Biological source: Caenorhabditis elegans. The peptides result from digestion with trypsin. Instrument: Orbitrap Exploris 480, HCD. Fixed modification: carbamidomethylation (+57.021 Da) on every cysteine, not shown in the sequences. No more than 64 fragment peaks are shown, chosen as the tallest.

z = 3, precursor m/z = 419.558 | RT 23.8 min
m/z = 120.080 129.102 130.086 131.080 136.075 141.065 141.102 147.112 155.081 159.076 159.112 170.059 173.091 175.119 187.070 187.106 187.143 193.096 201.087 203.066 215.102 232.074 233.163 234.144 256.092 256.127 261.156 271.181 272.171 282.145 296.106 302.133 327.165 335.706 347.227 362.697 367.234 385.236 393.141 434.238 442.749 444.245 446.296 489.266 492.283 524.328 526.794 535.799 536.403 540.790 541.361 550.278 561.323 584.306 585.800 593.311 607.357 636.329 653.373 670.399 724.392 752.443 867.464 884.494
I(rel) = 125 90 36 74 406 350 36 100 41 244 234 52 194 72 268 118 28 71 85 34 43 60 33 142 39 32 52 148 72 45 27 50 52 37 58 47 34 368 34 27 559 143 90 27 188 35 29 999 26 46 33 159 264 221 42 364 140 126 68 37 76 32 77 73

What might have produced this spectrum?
{"ADSVDVEIRPR": 0.99}

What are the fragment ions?
175.12 -> y1 | 272.17 -> y2 | 541.36 -> y4 | 271.18 -> y4²⁺ | 670.40 -> y5 | 335.71 -> y5²⁺ | 385.24 -> y6²⁺ | 884.49 -> y7 | 442.75 -> y7²⁺ | 492.28 -> y8²⁺ | 535.80 -> y9²⁺ | 593.31 -> y10²⁺ | 187.07 -> b2 | 524.33 -> y4-NH3 | 653.37 -> y5-NH3 | 752.44 -> y6-NH3 | 867.46 -> y7-NH3 | 434.24 -> y7-NH3²⁺ | 526.79 -> y9-H2O²⁺ | 584.31 -> y10-H2O²⁺ | 256.09 -> b3-H2O | 159.08 -> a2 | 159.11 -> internal-SV-CO | 187.11 -> internal-SV | 203.07 -> internal-DS | 215.10 -> internal-VD | 302.13 -> internal-DSV